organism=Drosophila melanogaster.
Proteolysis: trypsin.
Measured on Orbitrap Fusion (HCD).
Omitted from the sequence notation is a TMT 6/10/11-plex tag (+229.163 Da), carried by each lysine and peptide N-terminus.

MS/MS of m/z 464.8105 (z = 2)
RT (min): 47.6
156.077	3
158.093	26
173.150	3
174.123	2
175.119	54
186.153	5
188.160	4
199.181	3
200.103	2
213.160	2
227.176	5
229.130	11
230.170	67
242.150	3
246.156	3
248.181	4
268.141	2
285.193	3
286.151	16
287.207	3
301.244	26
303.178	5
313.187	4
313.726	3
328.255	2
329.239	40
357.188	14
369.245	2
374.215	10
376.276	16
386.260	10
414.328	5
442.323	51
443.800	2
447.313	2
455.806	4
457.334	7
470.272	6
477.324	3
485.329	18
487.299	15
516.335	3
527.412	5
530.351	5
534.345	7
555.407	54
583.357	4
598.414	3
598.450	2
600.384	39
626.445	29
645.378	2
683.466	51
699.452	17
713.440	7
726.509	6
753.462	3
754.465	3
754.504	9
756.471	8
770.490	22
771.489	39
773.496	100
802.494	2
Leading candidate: VLLAGAR
Conf.: 0.99
Other contenders: none
Modified residues: only the fixed ones
Chemical formula: C39[13C]4H78N11[15N]O10
Backbone bonds with an ion: 6 of 6
Protein's organism: Drosophila melanogaster
Observed mass: 927.606 Da
Assigned peaks:
- 230.17: intact tag
- 175.12: y1
- 555.41: b3
- 442.32: b2
- 683.47: b5
- 329.24: b1
- 600.38: y6
- 626.45: b4
- 158.09: y1-NH3
- 301.24: a1
- 286.15: y3-NH3
- 487.30: y5
- 357.19: y4-NH3
- 229.13: y2-NH3
- 374.22: y4
- 754.50: b6
- 726.51: a6
- 470.27: y5-NH3
- 527.41: a3
- 303.18: y3
- 227.18: int LL
- 414.33: a2
- 455.81: precursor-H2O^2+
- 583.36: y6-NH3
- 313.19: int LAGA
- 199.18: int LL-CO
- 242.15: int LAG
- 246.16: y2
- 598.45: a4
- 200.10: int AGA